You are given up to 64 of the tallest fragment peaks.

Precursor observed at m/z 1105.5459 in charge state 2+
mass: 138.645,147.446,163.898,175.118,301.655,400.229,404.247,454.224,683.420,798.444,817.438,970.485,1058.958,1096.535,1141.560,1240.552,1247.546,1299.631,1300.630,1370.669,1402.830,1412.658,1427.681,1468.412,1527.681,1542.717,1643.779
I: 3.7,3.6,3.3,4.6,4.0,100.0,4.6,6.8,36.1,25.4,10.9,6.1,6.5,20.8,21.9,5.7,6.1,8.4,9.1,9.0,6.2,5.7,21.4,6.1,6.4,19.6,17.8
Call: LPENLTN(deam)GASAGNGDDGLIPQR [80%]; else LPENLTNGASAGNGDDGLIPQR picked at isotope +1 [10%]
Neutral mass: 2209.077 Da
Peak assignments for the first candidate: y1 +R at 175.118 | y3 +PQ at 400.229 | y6 +GLI at 683.420 | y7 +D at 798.444 | y9 +GD at 970.485 | y11 +GN at 1141.560 | y13 +SA at 1299.631 | y14 +A at 1370.669 | y15 +G at 1427.681 | y16 +N(deam) at 1542.717 | y17 +T at 1643.779 | b4 at 454.224 | b16 at 1527.681 | precursor-H2O^2+ at 1096.535 | y13 iso1 at 1300.630

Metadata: Species: Homo sapiens. Fragmentation = HCD.